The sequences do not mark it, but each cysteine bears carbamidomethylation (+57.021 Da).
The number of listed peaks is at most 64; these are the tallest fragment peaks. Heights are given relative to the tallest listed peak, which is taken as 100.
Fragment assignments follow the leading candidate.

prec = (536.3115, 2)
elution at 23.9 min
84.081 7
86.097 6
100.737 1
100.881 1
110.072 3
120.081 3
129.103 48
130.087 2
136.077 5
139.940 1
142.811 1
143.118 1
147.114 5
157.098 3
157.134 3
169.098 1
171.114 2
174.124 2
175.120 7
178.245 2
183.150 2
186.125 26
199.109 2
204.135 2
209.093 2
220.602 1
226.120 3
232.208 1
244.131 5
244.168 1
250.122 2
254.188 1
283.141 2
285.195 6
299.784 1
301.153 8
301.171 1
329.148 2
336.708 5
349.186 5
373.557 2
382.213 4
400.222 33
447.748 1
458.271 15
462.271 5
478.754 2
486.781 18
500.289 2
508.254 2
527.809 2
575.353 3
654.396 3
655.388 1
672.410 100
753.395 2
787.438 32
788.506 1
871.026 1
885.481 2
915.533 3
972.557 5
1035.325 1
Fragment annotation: 175.120 = y1 +R, 349.186 = y3 +SS, 462.271 = y4 +L, 575.353 = y5 +L, 672.410 = y6 +P, 336.708 = y6 2+, 787.438 = y7 +D, 915.533 = y8 +K, 458.271 = y8 2+, 972.557 = y9 +G, 486.781 = y9 2+, 157.098 = b2 +VG, 285.195 = b3 +K, 400.222 = b4 +D, 654.396 = y6-H2O, 655.388 = y6-NH3, 382.213 = b4-H2O, 129.103 = a2, 186.125 = internal GK, 244.131 = internal KD, 301.153 = internal GKD, 84.081 = Imm-K-NH3, 86.097 = Imm-L/I
Interpretation: VGKDPLLSSR
Est. probability: 0.99
Could also be: n/a
PTMs: none; Monoisotopic mass: 1070.6084 Da; Mass error: +0.0 ppm; Explained intensity: 82%; Bond coverage: 8 of 9; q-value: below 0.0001; Observed mass: 1070.608 Da; Order not fixed by the main ion series: none

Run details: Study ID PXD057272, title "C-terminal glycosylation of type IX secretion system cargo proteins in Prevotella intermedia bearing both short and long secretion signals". Sample: Prevotella intermedia ATCC 25611 = DSM 20706. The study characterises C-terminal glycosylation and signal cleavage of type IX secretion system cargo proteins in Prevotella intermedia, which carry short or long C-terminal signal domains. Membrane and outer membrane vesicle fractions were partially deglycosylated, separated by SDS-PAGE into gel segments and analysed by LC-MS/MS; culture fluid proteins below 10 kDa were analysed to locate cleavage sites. Experimental condition: strain: ATCC 25611; medium: brain-heart infusion and tryptic soy broth with hemin, vitamin K and cysteine; time: 24 h growth. Proteolysis: trypsin. Analysis was carried out on Orbitrap Fusion Lumos.